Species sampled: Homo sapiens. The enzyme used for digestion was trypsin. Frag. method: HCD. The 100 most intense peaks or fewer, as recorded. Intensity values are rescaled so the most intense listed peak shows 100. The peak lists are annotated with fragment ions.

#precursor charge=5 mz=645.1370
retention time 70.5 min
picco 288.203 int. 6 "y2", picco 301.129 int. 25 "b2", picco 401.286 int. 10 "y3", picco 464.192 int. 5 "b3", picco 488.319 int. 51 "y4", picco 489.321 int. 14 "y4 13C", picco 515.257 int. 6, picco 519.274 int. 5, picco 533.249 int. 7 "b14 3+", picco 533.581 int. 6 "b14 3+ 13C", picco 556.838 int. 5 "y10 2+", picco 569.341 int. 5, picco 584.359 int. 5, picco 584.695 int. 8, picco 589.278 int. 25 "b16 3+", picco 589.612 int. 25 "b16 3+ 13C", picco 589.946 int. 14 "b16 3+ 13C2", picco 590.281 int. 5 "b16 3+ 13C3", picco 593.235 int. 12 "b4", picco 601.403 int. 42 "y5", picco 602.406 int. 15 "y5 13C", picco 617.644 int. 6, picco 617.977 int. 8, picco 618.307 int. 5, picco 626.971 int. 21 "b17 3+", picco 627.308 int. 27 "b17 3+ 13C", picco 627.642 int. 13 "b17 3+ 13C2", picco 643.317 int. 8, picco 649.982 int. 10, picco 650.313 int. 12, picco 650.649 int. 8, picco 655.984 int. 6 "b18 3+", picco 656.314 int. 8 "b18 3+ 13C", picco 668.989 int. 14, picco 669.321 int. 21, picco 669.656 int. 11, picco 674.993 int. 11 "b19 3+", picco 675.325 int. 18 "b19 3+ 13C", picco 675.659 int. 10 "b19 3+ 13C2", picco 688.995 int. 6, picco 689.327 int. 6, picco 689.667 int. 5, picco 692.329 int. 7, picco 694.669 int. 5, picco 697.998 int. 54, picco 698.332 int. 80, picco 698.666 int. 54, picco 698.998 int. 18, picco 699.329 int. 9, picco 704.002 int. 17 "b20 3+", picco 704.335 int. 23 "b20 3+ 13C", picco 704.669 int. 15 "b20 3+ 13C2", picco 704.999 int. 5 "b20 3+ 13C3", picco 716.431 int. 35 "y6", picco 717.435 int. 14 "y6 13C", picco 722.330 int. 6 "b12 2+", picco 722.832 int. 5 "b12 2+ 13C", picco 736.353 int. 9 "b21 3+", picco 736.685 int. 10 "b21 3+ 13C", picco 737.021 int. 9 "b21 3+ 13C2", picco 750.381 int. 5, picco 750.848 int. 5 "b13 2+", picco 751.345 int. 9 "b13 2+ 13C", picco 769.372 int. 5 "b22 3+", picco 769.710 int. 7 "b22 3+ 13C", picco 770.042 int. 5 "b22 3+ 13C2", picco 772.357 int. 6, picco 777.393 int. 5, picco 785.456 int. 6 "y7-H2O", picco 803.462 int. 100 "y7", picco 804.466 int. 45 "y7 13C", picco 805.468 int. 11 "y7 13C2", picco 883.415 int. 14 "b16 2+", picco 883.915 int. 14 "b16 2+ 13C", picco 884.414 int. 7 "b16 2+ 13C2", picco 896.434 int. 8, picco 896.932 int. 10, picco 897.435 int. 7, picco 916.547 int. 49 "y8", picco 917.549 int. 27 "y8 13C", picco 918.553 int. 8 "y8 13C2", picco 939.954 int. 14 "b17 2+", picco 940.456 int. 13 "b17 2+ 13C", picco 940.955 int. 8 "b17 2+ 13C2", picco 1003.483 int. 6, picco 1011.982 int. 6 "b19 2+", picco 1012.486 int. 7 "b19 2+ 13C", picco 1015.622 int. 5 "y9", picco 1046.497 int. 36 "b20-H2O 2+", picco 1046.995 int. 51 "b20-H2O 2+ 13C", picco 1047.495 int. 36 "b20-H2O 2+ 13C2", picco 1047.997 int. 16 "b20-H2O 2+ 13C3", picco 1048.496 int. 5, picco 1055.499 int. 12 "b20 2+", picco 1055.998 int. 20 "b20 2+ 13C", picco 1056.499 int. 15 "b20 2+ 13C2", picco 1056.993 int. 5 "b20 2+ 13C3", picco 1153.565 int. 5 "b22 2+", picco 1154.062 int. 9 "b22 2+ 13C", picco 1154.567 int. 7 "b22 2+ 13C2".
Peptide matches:
1. YHYEPHSVHGVHGPPALSGSPVISDISLIR (very strong)
Mods: none | Chemical formula: C146H221N41O42 | Theoretical neutral mass: 3220.6418 Da | Precursor mass error: +2.1 ppm | Matched intensity: 72% | Cleavages seen: 19 of 29 | Source protein: Zinc finger protein GLI2 (GLI2, P10070) | Location: 73-102 | Measured neutral mass: 3220.649 Da | Residues whose order the peaks leave open: Y1-H2, P5-H12, P15-A16, I29-R30